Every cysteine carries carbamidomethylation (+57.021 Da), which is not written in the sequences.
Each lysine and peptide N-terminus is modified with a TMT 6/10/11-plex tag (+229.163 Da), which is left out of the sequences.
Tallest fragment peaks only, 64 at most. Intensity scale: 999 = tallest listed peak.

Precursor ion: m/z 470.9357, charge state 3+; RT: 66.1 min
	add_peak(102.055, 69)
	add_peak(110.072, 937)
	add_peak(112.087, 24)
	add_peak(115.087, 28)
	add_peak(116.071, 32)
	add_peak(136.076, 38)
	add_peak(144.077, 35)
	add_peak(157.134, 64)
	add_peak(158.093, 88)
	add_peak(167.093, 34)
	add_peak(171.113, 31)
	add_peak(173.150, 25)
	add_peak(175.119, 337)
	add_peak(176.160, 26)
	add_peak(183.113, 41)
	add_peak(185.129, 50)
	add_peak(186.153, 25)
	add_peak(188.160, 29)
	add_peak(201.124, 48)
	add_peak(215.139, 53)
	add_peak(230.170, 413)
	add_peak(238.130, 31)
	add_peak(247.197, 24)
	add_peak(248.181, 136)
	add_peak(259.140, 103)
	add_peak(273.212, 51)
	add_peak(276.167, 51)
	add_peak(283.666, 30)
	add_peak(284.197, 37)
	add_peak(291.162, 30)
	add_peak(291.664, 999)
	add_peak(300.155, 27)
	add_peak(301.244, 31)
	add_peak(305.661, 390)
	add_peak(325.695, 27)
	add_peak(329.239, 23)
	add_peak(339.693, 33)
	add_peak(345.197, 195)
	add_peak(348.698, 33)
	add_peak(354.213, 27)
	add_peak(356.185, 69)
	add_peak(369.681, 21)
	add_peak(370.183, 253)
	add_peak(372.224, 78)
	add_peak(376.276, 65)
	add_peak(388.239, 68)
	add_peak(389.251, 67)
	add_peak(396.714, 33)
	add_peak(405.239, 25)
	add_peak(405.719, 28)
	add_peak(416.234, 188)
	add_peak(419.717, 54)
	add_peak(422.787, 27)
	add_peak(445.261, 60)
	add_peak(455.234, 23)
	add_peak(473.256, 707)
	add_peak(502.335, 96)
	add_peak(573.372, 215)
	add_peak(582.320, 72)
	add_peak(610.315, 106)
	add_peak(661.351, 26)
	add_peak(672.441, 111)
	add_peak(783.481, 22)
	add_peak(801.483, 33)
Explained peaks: y1 at 175.119; y2 at 276.167; y3 at 389.251; y4 at 502.335; y5 at 573.372; y6 at 672.441; y7 at 801.483; b1 at 345.197; b2 at 416.234; b3 at 473.256; b4 at 610.315; b4^2 at 305.661; b5^2 at 370.183; b6^2 at 419.717; b7^2 at 455.234; y1-NH3 at 158.093; y2-NH3 at 259.140; y3-NH3 at 372.224; a2 at 388.239; a3 at 445.261; a4 at 582.320; int. AI-CO at 157.134; int. VA at 171.113; int. AI at 185.129; int. LT at 215.139; int. VAI at 284.197; int. EVA at 300.155; E immonium at 102.055; H immonium at 110.072; R-NH3 immonium at 112.087; intact tag at 230.170
Best hit: DAGHEVAILTR
Est. probability: 0.99
Alternative assignments: n/a
Calculated mass: 1409.7830 Da
Explained intensity: 70%
Bond coverage: 10 of 10
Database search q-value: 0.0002
Residues the ladder does not order: none

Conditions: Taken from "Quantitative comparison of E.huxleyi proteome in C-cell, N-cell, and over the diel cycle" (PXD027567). The sample under study is from Emiliania huxleyi. Proteolysis was carried out with trypsin. Fragmentation by HCD; spectra measured on Q Exactive HF.